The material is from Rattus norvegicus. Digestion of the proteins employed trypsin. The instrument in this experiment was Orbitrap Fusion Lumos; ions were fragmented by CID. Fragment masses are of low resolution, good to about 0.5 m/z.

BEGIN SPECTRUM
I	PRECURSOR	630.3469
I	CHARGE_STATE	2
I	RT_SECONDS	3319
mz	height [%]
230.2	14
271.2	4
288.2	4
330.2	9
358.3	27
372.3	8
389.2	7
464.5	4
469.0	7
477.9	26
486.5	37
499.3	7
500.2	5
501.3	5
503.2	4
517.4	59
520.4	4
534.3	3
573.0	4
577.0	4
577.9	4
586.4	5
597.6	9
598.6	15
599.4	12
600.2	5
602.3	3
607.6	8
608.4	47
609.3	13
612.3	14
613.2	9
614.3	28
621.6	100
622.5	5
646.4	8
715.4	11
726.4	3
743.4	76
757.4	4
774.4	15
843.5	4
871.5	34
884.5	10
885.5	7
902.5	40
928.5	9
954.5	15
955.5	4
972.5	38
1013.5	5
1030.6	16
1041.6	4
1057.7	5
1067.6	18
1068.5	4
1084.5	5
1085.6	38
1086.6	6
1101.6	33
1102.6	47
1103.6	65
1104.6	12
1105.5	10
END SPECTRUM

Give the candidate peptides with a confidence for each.
(tmt)-QQQEQTLR (0.99)

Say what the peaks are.
y2-NH3 271.2
y2 288.2
a1 330.2
b1 358.3
y3-NH3 372.3
y3 389.2
y4-H2O 499.3
y4 517.4
a3 586.4
b3 614.3
precursor-H2O 2+ 621.6
y5 646.4
a4 715.4
b4-NH3 726.4
b4 743.4
y6-NH3 757.4
y6 774.4
a5 843.5
b5 871.5
y7-H2O 884.5
y7 902.5
b6-H2O 954.5
b6 972.5
a7 1057.7
b7-H2O 1067.6
b7 1085.6
b7 isotope 1086.6

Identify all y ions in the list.
y2, y3, y4, y5, y6 and y7.